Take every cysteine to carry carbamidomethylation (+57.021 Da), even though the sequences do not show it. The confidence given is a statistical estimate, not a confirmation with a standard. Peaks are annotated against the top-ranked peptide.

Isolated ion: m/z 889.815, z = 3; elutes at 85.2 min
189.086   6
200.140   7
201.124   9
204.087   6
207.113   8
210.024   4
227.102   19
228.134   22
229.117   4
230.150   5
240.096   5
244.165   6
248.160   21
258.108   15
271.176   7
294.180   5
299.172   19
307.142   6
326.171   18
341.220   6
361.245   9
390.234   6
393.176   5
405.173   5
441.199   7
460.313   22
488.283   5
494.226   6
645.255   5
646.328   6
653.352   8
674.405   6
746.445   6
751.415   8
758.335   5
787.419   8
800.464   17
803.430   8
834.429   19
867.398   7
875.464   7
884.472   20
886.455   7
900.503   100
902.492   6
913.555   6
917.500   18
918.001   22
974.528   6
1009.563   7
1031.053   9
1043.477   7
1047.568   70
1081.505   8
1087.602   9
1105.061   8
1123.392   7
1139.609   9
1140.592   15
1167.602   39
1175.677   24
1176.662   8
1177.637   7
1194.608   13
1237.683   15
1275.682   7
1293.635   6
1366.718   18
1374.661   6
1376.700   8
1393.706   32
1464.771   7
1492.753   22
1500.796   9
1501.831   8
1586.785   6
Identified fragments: 248.160: y2; 361.245: y3; 460.313: y4; 674.405: y6; 900.503: y8; 1047.568: y9; 1175.677: y10; 917.500: y16++; 1031.053: y18++; 1087.602: y19++; 189.086: b2; 494.226: b5; 834.429: b8; 1393.706: b13; 1492.753: b14; 884.472: b16++; 230.150: y2-H2O; 258.108: b3-H2O; 405.173: b4-H2O; 875.464: b16-H2O++; 1464.771: a14; 200.140: internal-LN-CO; 201.124: internal-EV-CO; 227.102: internal-PE; 228.134: internal-LN; 229.117: internal-EV; 299.172: internal-ALN; 326.171: internal-PEV; 341.220: internal-LNL; 393.176: internal-SSFA; 441.199: internal-PEVD; 653.352: internal-PEVDVL; 918.001: y16++ isotope
Peptide call: TSSFALNLPTLPEVKFPEVDVLTK with a sodium ion in place of a proton (+21.982 Da) (unlocalised)
Confidence: 90%
Organism: Homo sapiens; Neutral mass: 2666.423 Da

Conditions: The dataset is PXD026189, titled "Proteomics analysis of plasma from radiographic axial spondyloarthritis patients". Organism(s): Homo sapiens. The sample: material: depleted plasma; treatment: adalimumab; clinical group: axial spondyloarthritis, responder. The proteins had been digested by trypsin. Source instrument: Q Exactive HF.